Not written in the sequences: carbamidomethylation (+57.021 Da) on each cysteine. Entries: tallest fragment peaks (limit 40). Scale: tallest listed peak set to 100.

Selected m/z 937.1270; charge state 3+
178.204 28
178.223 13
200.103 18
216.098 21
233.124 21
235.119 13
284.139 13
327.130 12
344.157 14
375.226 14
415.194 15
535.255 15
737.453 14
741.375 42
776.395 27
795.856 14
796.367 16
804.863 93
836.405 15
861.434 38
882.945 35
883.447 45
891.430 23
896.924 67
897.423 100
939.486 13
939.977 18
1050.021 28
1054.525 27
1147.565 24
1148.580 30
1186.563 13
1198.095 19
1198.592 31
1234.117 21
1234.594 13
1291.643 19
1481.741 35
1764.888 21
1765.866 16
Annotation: 216.098 b3; 327.130 b4-NH3; 344.157 b4; 375.226 y3; 415.194 b5; 535.255 y4; 741.375 y13 2+; 776.395 y7; 882.945 y15 2+; 883.447 y15 2+ M+1; 891.430 y8; 939.486 y16 2+; 1054.525 y18 2+; 1147.565 y19 2+; 1198.095 y20 2+; 1198.592 y20 2+ M+1; 1481.741 y13; 1764.888 y15
Peptide call: SGAQATWTELPWPHEKVDGALCVEK
Confidence: 99%
Molecular formula: C125H189N33O39S
Monoisotopic mass: 2808.3541 Da
Explained intensity: 41%
Cleavages seen: 12 of 24
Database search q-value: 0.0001
Precursor neutral mass: 2808.359 Da
Order not fixed by the main ion series: S1-A3, T8-E9, P11-W12, P13-V17, G19-L21, V23-K25

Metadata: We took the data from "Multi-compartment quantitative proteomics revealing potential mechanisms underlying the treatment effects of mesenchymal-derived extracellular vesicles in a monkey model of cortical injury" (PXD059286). The sample was taken from Macaca mulatta. Conditions of this sample: material: depleted plasma; health: cortical injury of primary motor cortex; time: 14 days after injury (before second infusion). Proteins were subjected to digestion with trypsin. Acquisition details: instrument Orbitrap Fusion Lumos, fragmentation HCD.